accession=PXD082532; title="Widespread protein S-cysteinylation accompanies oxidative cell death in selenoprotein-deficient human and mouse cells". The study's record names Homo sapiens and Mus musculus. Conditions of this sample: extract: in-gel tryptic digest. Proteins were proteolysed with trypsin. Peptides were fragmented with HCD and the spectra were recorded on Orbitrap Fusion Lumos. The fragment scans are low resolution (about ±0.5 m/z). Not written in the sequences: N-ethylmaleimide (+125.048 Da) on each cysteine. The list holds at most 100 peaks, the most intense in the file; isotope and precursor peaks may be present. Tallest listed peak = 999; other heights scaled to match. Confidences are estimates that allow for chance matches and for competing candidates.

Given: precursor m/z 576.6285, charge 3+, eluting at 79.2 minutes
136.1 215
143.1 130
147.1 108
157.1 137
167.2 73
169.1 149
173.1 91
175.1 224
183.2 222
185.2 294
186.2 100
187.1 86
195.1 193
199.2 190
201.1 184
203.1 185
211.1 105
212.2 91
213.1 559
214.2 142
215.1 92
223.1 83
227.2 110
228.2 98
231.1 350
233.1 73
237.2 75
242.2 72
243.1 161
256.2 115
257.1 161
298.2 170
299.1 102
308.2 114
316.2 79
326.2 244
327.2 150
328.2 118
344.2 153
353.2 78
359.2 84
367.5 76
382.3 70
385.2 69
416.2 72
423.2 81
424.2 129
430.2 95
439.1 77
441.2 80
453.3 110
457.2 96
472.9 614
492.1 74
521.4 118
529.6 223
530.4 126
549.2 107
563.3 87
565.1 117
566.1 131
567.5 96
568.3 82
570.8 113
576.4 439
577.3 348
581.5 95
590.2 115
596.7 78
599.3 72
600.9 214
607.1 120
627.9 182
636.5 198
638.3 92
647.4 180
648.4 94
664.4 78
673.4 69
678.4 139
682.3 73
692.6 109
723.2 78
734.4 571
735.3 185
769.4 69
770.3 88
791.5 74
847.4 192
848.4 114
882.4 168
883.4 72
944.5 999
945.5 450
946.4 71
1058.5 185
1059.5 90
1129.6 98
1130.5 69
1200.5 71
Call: [Acetyl]-TSILAAANPISGHYDR
Certainty: 85%
Mods: acetylation on the N-terminus | Precursor mass error: -0.1 ppm | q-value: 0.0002 | Protein: DNA replication licensing factor MCM6 (MCM6, Q14566) | Residues: 497-512
Labelled peaks:
136.1,immonium Y
157.1,y1-18
175.1,y1
203.1,a2
213.1,b2-18
227.2,y3^2+
231.1,b2
316.2,a3
326.2,b3-18
344.2,b3
441.2,b9^2+
453.3,y3
457.2,b4
472.9,y8^2+
570.8,precursor-18^3+
590.2,y4
599.3,b6
600.9,y11^2+
636.5,y12^2+
638.3,b13^2+
647.4,y5
648.4,y5 M+1
734.4,y6
735.3,y6 M+1
847.4,y7
848.4,y7 M+1
944.5,y8
945.5,y8 M+1
1058.5,y9
1059.5,y9 M+1
1129.6,y10
1130.5,y10 M+1
1200.5,y11